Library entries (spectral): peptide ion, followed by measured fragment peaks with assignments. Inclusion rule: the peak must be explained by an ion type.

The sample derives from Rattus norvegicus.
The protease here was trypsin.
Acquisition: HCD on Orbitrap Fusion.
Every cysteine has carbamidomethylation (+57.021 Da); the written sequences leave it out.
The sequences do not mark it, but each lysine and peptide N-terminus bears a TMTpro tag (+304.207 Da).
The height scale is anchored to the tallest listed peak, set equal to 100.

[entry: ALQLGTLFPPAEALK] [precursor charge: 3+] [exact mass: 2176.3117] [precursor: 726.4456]
mz                RelativeIntensity Ion
-----------------------------------------------------
120.081           22.3              immonium F
141.102           5.2               internal-PA-CO
169.097           10.0              internal-PA
195.113           5.5               internal-PP
266.150           7.0               internal-PPA
298.140           11.6              internal-PAE
305.214           6.4               whole tag
348.256           7.0               a1+
369.177           11.2              internal-PAEA
376.252           40.6              b1+
395.192           17.2              internal-PPAE
451.320           53.1              y1+
466.229           12.1              internal-PPAEA
466.790           16.7              y6++
489.335           29.5              b2+
515.317           100.0             y7++
564.404           30.5              y2+
579.314           5.6               internal-PPAEAL
617.394           72.8              b3+
635.441           27.8              y3+
730.478           23.4              b4+
764.484           12.8              y4+
787.499           18.0              b5+
835.520           11.7              y5+
836.483           16.1              y13-NH3++
870.536           34.4              b6-H2O+
888.547           31.8              b6+
932.573           24.4              y6+
983.620           11.3              b7-H2O+
1001.631          17.4              b7+
1029.626          38.4              y7+
1148.698          9.9               b8+
END
Posterior probability: 99%

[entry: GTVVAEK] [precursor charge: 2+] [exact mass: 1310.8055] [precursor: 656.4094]
mz                RelativeIntensity Ion
-----------------------------------------------------
305.214           35.1              whole tag
334.241           4.9               a1+
362.236           31.7              b1+
435.288           11.5              a2+
445.273           4.5               b2-H2O+
451.320           72.2              y1+
463.283           61.1              b2+
534.357           31.9              a3+
544.341           11.9              b3-H2O+
562.352           100.0             b3+
580.362           43.9              y2+
633.425           13.7              a4+
647.405           7.4               prec-H2O++
651.399           85.4              y3+
661.420           91.7              b4+
704.464           2.7               a5+
732.457           51.0              b5+
750.467           42.9              y4+
833.505           6.8               a6+
849.536           12.9              y5+
861.499           47.7              b6+
950.583           8.3               y6+
END
Posterior probability: 99%